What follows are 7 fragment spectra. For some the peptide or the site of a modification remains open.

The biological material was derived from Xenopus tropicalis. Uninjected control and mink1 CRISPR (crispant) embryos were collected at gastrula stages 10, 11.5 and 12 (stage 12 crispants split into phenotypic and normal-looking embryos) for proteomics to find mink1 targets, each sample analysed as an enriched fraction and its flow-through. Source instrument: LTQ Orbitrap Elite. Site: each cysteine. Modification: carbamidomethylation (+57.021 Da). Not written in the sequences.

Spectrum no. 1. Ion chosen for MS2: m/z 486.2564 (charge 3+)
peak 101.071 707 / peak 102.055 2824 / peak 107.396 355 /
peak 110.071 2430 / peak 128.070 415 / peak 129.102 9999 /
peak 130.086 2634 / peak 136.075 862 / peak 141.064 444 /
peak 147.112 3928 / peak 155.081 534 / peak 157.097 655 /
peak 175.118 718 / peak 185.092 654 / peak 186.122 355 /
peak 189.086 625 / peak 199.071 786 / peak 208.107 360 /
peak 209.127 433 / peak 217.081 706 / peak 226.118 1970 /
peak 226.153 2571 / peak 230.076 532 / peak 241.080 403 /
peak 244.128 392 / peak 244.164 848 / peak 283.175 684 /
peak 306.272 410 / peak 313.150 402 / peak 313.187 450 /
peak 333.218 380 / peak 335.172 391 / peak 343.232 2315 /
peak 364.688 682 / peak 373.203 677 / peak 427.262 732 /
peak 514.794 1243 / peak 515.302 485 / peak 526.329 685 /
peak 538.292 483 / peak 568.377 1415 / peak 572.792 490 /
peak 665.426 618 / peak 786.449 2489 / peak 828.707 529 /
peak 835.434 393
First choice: KPSPQSS(+79.97)PPKPVK, 80%; alternatively KPSPQS(+79.97)SPPKPVK, 20%
The fragments leave the site open.
Observed mass: 1455.747 Da
Annotation, taking the likeliest candidate:
peak 101.071 707 imm. Q / peak 102.055 2824 ? / peak 107.396 355 ? /
peak 110.071 2430 ? / peak 128.070 415 ? / peak 129.102 9999 y1-H2O /
peak 130.086 2634 y1-NH3 / peak 136.075 862 ? / peak 141.064 444 ? /
peak 147.112 3928 y1 / peak 155.081 534 ? / peak 157.097 655 b3^2+ /
peak 175.118 718 ? / peak 185.092 654 ? / peak 186.122 355 ? /
peak 189.086 625 ? / peak 199.071 786 ? / peak 208.107 360 ? /
peak 209.127 433 b2-NH3 / peak 217.081 706 ? / peak 226.118 1970 ? /
peak 226.153 2571 b2 / peak 230.076 532 ? / peak 241.080 403 ? /
peak 244.128 392 ? / peak 244.164 848 ? / peak 283.175 684 ? /
peak 306.272 410 ? / peak 313.150 402 int(SPQ) / peak 313.187 450 b3 /
peak 333.218 380 y6^2+ / peak 335.172 391 ? / peak 343.232 2315 y3 /
peak 364.688 682 ? / peak 373.203 677 ? / peak 427.262 732 ? /
peak 514.794 1243 ? / peak 515.302 485 ? / peak 526.329 685 ? /
peak 538.292 483 b5 / peak 568.377 1415 y5 / peak 572.792 490 y10^2+ /
peak 665.426 618 y6 / peak 786.449 2489 ? / peak 828.707 529 ? /
peak 835.434 393 ?

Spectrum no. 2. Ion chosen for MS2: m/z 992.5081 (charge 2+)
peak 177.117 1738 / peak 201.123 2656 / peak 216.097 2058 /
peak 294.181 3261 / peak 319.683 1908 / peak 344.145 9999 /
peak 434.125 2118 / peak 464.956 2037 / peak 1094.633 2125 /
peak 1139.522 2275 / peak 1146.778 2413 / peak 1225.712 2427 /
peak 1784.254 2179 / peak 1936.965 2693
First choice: no peptide assigned
Observed mass: 1983.002 Da

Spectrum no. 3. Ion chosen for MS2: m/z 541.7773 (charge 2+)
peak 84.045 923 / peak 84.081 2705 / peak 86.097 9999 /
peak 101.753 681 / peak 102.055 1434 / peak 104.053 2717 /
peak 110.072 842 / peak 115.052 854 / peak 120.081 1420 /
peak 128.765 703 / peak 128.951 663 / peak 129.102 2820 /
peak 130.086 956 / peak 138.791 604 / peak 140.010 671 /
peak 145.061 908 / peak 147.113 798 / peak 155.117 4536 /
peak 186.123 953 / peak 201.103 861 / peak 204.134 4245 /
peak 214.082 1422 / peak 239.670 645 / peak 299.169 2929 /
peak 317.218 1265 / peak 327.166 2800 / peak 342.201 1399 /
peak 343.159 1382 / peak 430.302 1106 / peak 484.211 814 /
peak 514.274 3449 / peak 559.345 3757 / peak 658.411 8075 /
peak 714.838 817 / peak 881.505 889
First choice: SGS(+79.97)IVELIGK, 90%; alternatively S(+79.97)GSIVELIGK, 10%
The fragments leave the site open.
Modified residues: phosphorylation on S3
Observed mass: 1081.540 Da
Order taken from the database: S1-G2, S3-I4
Annotation, taking the likeliest candidate:
peak 84.045 923 imm. E-H2O / peak 84.081 2705 imm. K-NH3 / peak 86.097 9999 imm. L/I /
peak 101.753 681 ? / peak 102.055 1434 imm. E / peak 104.053 2717 ? /
peak 110.072 842 ? / peak 115.052 854 ? / peak 120.081 1420 ? /
peak 128.765 703 ? / peak 128.951 663 ? / peak 129.102 2820 y1-H2O /
peak 130.086 956 y1-NH3 / peak 138.791 604 ? / peak 140.010 671 ? /
peak 145.061 908 b2 / peak 147.113 798 y1 / peak 155.117 4536 ? /
peak 186.123 953 y2-H2O / peak 201.103 861 ? / peak 204.134 4245 y2 /
peak 214.082 1422 b3-H3PO4 / peak 239.670 645 ? / peak 299.169 2929 ? /
peak 317.218 1265 y3 / peak 327.166 2800 b4-H3PO4 / peak 342.201 1399 int(IVE) /
peak 343.159 1382 ? / peak 430.302 1106 y4 / peak 484.211 814 ? /
peak 514.274 3449 ? / peak 559.345 3757 y5 / peak 658.411 8075 y6 /
peak 714.838 817 ? / peak 881.505 889 ?

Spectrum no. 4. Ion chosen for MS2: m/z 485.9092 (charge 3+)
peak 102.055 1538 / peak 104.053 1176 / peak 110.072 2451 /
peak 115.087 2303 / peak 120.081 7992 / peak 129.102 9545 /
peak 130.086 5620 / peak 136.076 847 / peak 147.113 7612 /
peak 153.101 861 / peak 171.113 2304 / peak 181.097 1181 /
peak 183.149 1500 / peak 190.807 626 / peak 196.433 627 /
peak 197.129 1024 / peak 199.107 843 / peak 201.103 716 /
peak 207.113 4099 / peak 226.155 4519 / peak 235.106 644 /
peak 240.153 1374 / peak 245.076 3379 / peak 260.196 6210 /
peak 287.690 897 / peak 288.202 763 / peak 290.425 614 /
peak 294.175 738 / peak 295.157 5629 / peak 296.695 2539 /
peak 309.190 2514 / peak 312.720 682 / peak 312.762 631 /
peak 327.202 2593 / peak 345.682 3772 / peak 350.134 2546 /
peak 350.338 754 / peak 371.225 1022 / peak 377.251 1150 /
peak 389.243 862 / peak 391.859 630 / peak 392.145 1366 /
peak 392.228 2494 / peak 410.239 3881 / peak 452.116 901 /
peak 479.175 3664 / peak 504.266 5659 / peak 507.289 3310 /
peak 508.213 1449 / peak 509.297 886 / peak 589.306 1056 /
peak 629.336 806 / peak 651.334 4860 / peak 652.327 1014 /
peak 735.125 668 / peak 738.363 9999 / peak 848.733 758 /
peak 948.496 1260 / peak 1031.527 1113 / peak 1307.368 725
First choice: TPKT(+79.97)PLSFDEIK, 50%; alternatively T(+79.97)PKTPLSFDEIK, 50%
The fragments leave the site open.
Observed mass: 1454.706 Da
Annotation, taking the likeliest candidate:
peak 102.055 1538 imm. E / peak 104.053 1176 ? / peak 110.072 2451 ? /
peak 115.087 2303 ? / peak 120.081 7992 imm. F / peak 129.102 9545 y1-H2O /
peak 130.086 5620 y1-NH3 / peak 136.076 847 ? / peak 147.113 7612 y1 /
peak 153.101 861 ? / peak 171.113 2304 a2 / peak 181.097 1181 b2-H2O /
peak 183.149 1500 ? / peak 190.807 626 ? / peak 196.433 627 ? /
peak 197.129 1024 ? / peak 199.107 843 b2 / peak 201.103 716 ? /
peak 207.113 4099 int(SF-CO) / peak 226.155 4519 int(PK) / peak 235.106 644 int(SF) /
peak 240.153 1374 ? / peak 245.076 3379 int(DE) / peak 260.196 6210 y2 /
peak 287.690 897 ? / peak 288.202 763 ? / peak 290.425 614 ? /
peak 294.175 738 ? / peak 295.157 5629 ? / peak 296.695 2539 ? /
peak 309.190 2514 b3-H2O / peak 312.720 682 ? / peak 312.762 631 ? /
peak 327.202 2593 b3 / peak 345.682 3772 ? / peak 350.134 2546 int(SFD) /
peak 350.338 754 ? / peak 371.225 1022 y3-H2O / peak 377.251 1150 ? /
peak 389.243 862 y3 / peak 391.859 630 ? / peak 392.145 1366 int(FDE) /
peak 392.228 2494 ? / peak 410.239 3881 b4-H3PO4 / peak 452.116 901 ? /
peak 479.175 3664 int(SFDE) / peak 504.266 5659 y4 / peak 507.289 3310 b5-H3PO4 /
peak 508.213 1449 b4 / peak 509.297 886 ? / peak 589.306 1056 ? /
peak 629.336 806 ? / peak 651.334 4860 y5 / peak 652.327 1014 y5 13C /
peak 735.125 668 ? / peak 738.363 9999 y6 / peak 848.733 758 ? /
peak 948.496 1260 y8 / peak 1031.527 1113 y9-H3PO4 / peak 1307.368 725 ?

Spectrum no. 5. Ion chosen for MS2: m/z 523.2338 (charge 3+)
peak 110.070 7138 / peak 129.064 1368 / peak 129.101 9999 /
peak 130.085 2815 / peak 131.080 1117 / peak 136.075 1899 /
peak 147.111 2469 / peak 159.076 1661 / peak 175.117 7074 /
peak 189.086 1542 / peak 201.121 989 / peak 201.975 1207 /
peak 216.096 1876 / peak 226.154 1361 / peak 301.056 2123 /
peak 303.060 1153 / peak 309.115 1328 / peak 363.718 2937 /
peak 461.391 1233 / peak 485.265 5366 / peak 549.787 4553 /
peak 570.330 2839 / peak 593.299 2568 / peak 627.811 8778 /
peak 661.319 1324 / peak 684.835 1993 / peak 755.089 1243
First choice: TNS(+79.97)SEQDRPGLQR, 90%; alternatively TNSS(+79.97)EQDRPGLQR, 10%
The fragments leave the site open.
Modified residues: phosphorylation on S3
Species: Xenopus tropicalis
Observed mass: 1566.680 Da
Order taken from the database: T1-N2, Q6-D7, P9-Q12
Annotation, taking the likeliest candidate:
peak 110.070 7138 ? / peak 129.064 1368 ? / peak 129.101 9999 ? /
peak 130.085 2815 ? / peak 131.080 1117 ? / peak 136.075 1899 ? /
peak 147.111 2469 ? / peak 159.076 1661 ? / peak 175.117 7074 y1 /
peak 189.086 1542 ? / peak 201.121 989 ? / peak 201.975 1207 ? /
peak 216.096 1876 b2 / peak 226.154 1361 ? / peak 301.056 2123 ? /
peak 303.060 1153 ? / peak 309.115 1328 ? / peak 363.718 2937 y6^2+ /
peak 461.391 1233 ? / peak 485.265 5366 y8^2+ / peak 549.787 4553 y9^2+ /
peak 570.330 2839 y5 / peak 593.299 2568 y10^2+ / peak 627.811 8778 y11-H3PO4^2+ /
peak 661.319 1324 ? / peak 684.835 1993 y12-H3PO4^2+ / peak 755.089 1243 ?

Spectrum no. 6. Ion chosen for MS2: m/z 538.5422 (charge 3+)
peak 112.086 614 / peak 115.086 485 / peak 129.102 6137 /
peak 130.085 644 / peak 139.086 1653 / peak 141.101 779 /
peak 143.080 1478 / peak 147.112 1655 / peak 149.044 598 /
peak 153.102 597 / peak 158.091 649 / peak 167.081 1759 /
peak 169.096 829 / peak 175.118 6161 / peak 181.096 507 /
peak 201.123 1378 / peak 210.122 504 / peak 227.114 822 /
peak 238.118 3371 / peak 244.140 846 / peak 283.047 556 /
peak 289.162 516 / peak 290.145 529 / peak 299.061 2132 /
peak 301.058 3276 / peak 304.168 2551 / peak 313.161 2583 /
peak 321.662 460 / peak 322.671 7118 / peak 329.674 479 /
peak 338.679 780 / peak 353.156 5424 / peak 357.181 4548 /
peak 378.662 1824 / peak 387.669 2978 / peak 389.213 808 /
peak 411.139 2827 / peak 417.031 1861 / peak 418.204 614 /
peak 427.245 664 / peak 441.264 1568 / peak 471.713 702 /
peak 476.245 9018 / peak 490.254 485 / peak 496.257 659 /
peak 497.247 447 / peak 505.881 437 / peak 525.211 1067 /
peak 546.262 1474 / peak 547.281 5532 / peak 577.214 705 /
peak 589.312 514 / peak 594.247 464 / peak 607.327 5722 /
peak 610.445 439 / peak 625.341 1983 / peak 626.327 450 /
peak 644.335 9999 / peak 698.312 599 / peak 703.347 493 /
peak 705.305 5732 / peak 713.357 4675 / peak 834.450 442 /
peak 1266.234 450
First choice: SRS(+79.97)PS(+79.97)KS(+79.97)PASVDR, 95%
Modified residues: phosphorylation on S3, phosphorylation on S5 and phosphorylation on S7
Observed mass: 1612.605 Da
Order taken from the database: S1-R2, P4-S7
Annotation:
peak 112.086 614 imm. R-NH3 / peak 115.086 485 ? / peak 129.102 6137 ? /
peak 130.085 644 ? / peak 139.086 1653 ? / peak 141.101 779 int(PA-CO) /
peak 143.080 1478 ? / peak 147.112 1655 ? / peak 149.044 598 ? /
peak 153.102 597 ? / peak 158.091 649 y1-NH3 / peak 167.081 1759 ? /
peak 169.096 829 int(PA) / peak 175.118 6161 y1 / peak 181.096 507 ? /
peak 201.123 1378 ? / peak 210.122 504 ? / peak 227.114 822 b2-NH3 /
peak 238.118 3371 ? / peak 244.140 846 b2 / peak 283.047 556 ? /
peak 289.162 516 ? / peak 290.145 529 y2 / peak 299.061 2132 ? /
peak 301.058 3276 ? / peak 304.168 2551 ? / peak 313.161 2583 b3-H3PO4 /
peak 321.662 460 ? / peak 322.671 7118 y6^2+ / peak 329.674 479 ? /
peak 338.679 780 ? / peak 353.156 5424 b6-H3PO4^2+ / peak 357.181 4548 y7-H3PO4^2+ /
peak 378.662 1824 ? / peak 387.669 2978 ? / peak 389.213 808 y3 /
peak 411.139 2827 b3 / peak 417.031 1861 ? / peak 418.204 614 ? /
peak 427.245 664 ? / peak 441.264 1568 ? / peak 471.713 702 ? /
peak 476.245 9018 y4 / peak 490.254 485 ? / peak 496.257 659 ? /
peak 497.247 447 ? / peak 505.881 437 p-H3PO4^3+ / peak 525.211 1067 ? /
peak 546.262 1474 ? / peak 547.281 5532 y5 / peak 577.214 705 b5-H3PO4 /
peak 589.312 514 ? / peak 594.247 464 ? / peak 607.327 5722 ? /
peak 610.445 439 ? / peak 625.341 1983 ? / peak 626.327 450 y6-H2O /
peak 644.335 9999 y6 / peak 698.312 599 ? / peak 703.347 493 ? /
peak 705.305 5732 b6-H3PO4 / peak 713.357 4675 y7-H3PO4 / peak 834.450 442 ? /
peak 1266.234 450 ?

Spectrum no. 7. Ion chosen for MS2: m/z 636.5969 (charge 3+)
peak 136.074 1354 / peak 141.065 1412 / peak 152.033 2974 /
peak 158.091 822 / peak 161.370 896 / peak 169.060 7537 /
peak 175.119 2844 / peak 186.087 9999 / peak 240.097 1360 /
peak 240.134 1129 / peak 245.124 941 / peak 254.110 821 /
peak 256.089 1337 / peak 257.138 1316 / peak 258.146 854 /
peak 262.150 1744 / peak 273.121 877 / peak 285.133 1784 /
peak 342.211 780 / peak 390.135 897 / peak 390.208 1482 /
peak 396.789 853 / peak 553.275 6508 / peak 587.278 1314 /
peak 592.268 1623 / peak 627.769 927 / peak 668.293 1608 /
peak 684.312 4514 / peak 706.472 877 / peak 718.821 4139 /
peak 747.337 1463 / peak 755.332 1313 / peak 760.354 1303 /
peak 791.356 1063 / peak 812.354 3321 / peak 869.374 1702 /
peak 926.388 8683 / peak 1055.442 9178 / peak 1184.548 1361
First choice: GQSTS(+79.97)PSKEGGGSDYQSR, 98%
Modified residues: phosphorylation on S5
Observed mass: 1906.769 Da
Order taken from the database: G1-Q2, T4-S5, P6-S7
Annotation:
peak 136.074 1354 imm. Y / peak 141.065 1412 ? / peak 152.033 2974 ? /
peak 158.091 822 a2 / peak 161.370 896 ? / peak 169.060 7537 b2-NH3 /
peak 175.119 2844 y1 / peak 186.087 9999 b2 / peak 240.097 1360 ? /
peak 240.134 1129 int(KE-H2O) / peak 245.124 941 a3 / peak 254.110 821 ? /
peak 256.089 1337 b3-NH3 / peak 257.138 1316 ? / peak 258.146 854 int(KE) /
peak 262.150 1744 y2 / peak 273.121 877 b3 / peak 285.133 1784 ? /
peak 342.211 780 ? / peak 390.135 897 ? / peak 390.208 1482 y3 /
peak 396.789 853 ? / peak 553.275 6508 y4 / peak 587.278 1314 ? /
peak 592.268 1623 y11^2+ / peak 627.769 927 ? / peak 668.293 1608 y5 /
peak 684.312 4514 y13^2+ / peak 706.472 877 ? / peak 718.821 4139 y14-H3PO4^2+ /
peak 747.337 1463 ? / peak 755.332 1313 y6 / peak 760.354 1303 ? /
peak 791.356 1063 ? / peak 812.354 3321 y7 / peak 869.374 1702 y8 /
peak 926.388 8683 y9 / peak 1055.442 9178 y10 / peak 1184.548 1361 ?